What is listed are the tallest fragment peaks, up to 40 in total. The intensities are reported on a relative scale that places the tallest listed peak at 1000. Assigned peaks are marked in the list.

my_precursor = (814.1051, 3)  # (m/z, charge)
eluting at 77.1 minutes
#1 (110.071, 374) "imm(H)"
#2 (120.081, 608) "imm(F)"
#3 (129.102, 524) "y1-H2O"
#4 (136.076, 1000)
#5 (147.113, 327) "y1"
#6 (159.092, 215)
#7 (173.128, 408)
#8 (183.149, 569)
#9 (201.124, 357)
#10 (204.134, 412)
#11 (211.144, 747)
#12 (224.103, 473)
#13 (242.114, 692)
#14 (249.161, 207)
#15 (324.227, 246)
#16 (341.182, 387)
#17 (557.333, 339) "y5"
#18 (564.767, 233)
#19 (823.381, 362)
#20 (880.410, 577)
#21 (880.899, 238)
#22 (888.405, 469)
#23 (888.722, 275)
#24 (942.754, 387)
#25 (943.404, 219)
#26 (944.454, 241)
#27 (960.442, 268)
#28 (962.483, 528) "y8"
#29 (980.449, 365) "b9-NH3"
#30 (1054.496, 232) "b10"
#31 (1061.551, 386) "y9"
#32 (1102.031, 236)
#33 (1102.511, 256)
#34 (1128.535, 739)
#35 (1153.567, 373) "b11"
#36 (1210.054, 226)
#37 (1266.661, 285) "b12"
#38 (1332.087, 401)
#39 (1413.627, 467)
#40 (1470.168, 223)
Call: FHGILDQGEGVLIVFEEPVVDK - 0.90
Modifications: none
Molecular formula: C113H174N26O34
Monoisotopic mass: 2439.2686 Da
Mass error: +10.2 ppm
Bond coverage: 7 of 21
Precursor neutral mass: 2439.293 Da

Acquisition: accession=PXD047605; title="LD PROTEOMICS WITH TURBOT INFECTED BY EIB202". The sample was obtained from Scophthalmus maximus. Experimental condition: material: liver lipid droplets; time: 48 hours post-injection; treatment: PBS injection (control). Protease for the digest: trypsin. Spectra were recorded on Q Exactive HF using HCD fragmentation.